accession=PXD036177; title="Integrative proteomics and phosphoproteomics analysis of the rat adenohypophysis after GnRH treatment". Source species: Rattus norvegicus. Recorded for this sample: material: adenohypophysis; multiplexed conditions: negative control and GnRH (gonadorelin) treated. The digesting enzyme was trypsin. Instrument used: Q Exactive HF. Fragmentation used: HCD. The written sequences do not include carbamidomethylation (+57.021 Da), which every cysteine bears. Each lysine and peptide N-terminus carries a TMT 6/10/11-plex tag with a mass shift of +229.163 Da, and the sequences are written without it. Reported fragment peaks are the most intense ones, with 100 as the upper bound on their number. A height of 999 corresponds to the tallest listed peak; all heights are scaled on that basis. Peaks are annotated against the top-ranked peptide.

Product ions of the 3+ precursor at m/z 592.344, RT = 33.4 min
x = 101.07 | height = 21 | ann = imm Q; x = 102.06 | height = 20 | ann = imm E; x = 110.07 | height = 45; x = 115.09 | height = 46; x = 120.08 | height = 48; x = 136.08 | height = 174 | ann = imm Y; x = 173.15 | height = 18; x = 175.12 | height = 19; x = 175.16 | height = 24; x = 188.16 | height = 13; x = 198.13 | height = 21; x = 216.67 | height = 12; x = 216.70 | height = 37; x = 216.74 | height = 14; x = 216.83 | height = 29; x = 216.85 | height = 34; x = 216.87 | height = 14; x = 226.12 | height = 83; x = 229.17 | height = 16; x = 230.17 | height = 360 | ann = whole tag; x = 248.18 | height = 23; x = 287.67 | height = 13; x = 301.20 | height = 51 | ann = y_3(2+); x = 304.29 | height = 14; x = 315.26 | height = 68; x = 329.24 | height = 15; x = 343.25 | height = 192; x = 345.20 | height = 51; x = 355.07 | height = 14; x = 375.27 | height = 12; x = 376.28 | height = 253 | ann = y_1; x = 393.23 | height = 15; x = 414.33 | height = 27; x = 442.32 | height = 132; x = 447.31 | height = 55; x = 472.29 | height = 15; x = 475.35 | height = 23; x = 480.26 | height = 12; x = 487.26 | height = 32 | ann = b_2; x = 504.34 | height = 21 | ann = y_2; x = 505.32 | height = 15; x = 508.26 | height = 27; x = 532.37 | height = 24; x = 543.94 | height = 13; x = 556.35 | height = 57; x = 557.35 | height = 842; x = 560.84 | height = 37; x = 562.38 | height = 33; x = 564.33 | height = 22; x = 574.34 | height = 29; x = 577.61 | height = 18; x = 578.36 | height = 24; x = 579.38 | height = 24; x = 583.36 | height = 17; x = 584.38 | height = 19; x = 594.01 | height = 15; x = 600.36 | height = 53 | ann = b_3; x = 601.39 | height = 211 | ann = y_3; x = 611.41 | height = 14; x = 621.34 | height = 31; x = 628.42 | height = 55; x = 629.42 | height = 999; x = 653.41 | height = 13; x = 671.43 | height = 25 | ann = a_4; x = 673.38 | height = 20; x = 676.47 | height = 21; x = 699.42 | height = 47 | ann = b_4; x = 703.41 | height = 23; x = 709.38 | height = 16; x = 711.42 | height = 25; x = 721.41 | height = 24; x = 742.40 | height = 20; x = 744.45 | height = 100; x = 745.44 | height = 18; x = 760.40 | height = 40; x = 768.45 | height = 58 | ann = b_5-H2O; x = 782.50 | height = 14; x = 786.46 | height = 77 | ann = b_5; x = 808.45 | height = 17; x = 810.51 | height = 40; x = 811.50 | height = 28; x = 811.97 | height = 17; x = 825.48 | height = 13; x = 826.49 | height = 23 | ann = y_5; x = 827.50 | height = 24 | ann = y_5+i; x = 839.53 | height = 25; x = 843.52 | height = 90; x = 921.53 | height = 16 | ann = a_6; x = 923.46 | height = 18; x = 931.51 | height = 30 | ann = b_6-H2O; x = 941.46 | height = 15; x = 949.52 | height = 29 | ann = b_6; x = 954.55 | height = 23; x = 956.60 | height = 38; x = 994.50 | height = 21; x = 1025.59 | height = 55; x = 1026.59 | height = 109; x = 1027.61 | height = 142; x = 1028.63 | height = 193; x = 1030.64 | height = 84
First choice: QELVSYPQPQK (99%)
Chemical formula: C75[13C]8H133N17[15N]2O23
Calculated monoisotopic mass: 1774.0031 Da
Backbone bonds with an ion: 8 of 10
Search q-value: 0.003
Species: Rattus norvegicus
Precursor neutral mass: 1774.010 Da